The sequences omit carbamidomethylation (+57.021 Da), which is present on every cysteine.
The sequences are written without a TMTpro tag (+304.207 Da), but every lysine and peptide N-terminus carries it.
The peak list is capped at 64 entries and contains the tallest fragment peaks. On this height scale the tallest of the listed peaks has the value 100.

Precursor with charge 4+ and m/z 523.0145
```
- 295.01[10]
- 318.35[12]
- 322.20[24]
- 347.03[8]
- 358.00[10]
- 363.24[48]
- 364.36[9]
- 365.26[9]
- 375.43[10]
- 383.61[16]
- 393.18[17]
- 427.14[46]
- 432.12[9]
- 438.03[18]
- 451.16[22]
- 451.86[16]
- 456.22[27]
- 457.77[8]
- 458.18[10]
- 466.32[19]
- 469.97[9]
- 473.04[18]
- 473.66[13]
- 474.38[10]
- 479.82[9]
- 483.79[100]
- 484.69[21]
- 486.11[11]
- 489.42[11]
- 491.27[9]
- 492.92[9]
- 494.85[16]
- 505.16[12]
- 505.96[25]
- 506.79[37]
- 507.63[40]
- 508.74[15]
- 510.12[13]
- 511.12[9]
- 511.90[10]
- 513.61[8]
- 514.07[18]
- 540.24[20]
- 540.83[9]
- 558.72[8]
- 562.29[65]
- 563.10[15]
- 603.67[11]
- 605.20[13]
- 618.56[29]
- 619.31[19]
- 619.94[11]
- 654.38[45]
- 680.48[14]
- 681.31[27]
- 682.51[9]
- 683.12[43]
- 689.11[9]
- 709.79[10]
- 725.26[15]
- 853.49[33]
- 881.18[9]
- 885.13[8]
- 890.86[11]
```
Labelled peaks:
b6^2	483.79
y9^2	562.29
b4^2	363.24
b3	654.38
y11^2	683.12
b5	853.49
y8^2	505.96
y2	322.20
y3	393.18
b2	491.27
Best candidate: ADYAQLLEDMQNAFR
Match probability: 99%
Alternatives: none
PTMs: only the fixed ones | Formula: C85[13C]7H142N22[15N]2O29S | Monoisotopic mass: 2088.0271 Da | Error: +0.9 ppm | Explained intensity: 34% | Bonds covered: 8 of 14 | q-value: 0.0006 | Taxon: Mus musculus | Order taken from the database: A1-D2, E8-N12, F14-R15

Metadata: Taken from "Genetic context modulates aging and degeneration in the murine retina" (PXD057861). The sample material stems from Mus musculus. Sample details: material: retina; mixed conditions: nine mouse strains at 4, 12 and 18 months, both sexes, plus pooled carrier channel. Digestion of the proteins employed trypsin. Fragmentation: CID; instrument: Orbitrap Eclipse. Fragment masses are of low resolution, good to about 0.5 m/z.